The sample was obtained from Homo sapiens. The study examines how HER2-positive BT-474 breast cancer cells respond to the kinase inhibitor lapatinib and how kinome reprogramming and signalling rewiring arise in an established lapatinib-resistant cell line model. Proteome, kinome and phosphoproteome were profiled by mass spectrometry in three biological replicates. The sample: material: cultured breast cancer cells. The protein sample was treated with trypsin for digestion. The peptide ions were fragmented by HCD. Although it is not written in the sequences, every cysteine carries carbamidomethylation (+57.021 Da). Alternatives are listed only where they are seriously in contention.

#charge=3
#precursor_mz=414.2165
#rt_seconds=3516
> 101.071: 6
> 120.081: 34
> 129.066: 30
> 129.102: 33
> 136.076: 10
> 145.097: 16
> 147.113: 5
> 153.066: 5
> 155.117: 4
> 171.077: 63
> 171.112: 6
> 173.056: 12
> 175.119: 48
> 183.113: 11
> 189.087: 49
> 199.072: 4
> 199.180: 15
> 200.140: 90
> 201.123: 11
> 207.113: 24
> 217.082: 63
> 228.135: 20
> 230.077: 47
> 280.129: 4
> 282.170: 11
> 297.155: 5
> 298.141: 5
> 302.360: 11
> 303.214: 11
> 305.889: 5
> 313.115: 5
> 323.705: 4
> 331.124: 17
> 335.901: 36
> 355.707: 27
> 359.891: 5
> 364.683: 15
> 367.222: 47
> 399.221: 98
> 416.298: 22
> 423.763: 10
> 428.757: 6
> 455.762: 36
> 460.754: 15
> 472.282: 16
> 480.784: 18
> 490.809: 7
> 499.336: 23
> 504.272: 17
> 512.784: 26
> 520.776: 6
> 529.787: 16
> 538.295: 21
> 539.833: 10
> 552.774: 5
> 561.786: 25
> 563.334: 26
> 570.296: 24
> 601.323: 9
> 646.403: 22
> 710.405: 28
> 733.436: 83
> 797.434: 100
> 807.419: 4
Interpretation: TDNISFM[Oxidation]LKR [secure]
Formula: C53H89N15O17S
Precursor error: -0.4 ppm
Backbone bonds with an ion: 9 of 9
Precursor neutral mass: 1239.628 Da
Stretches of unproven order: none
Explained peaks:
797.434,y6
399.221,y6^2
200.140,y3-NH3^2
733.436,y6-CH4SO
217.082,b2
189.087,a2
175.119,y1
367.222,y6-CH4SO^2
230.077,DN internal
455.762,y7^2
120.081,immonium F
710.405,y5
355.707,y5^2
512.784,y8^2
563.334,y4
561.786,y9-NH3^2
570.296,y9^2
499.336,y4-CH4SO
416.298,y3
646.403,y5-CH4SO
538.295,y9-CH4SO^2
228.135,NI internal
480.784,y8-CH4SO^2
331.124,b3
504.272,y8-NH3^2
201.123,IS internal
183.113,IS-H2O internal
282.170,y4^2
303.214,y2
423.763,y7-CH4SO^2
313.115,b3-H2O
199.072,b2-H2O
323.705,y5-CH4SO^2